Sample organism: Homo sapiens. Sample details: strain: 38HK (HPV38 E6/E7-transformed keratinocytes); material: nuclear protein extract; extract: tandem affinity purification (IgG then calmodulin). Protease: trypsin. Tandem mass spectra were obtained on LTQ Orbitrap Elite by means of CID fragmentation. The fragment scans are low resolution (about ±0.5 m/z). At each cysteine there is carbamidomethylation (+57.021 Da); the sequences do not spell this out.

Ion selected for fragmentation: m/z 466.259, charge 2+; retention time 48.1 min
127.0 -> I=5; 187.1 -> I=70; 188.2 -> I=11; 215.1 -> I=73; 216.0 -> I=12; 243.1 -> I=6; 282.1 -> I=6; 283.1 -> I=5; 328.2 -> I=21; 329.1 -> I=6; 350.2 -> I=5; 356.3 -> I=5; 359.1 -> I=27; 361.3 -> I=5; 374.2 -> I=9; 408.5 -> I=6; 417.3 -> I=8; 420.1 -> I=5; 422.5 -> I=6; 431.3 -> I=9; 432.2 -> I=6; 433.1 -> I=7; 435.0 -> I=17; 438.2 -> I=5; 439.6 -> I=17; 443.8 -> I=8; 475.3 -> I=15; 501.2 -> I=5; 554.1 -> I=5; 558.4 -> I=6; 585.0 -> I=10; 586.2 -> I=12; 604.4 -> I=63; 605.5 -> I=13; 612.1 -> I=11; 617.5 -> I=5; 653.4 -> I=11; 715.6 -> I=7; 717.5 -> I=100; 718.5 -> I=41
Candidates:
- DVIETINK	99%
Formula: C40H70N10O15; Matched intensity: 68%; Precursor neutral mass: 930.503 Da; Order taken from the database: D1-V2, I6-K8
Fragment ions:
a2	187.1
b2	215.1
y2-H2O	243.1
b3	328.2
y3-H2O	356.3
y6(2+)	359.1
y3	374.2
y4	475.3
y5	604.4
y5+i	605.5
b6-H2O	653.4
y6	717.5
y6+i	718.5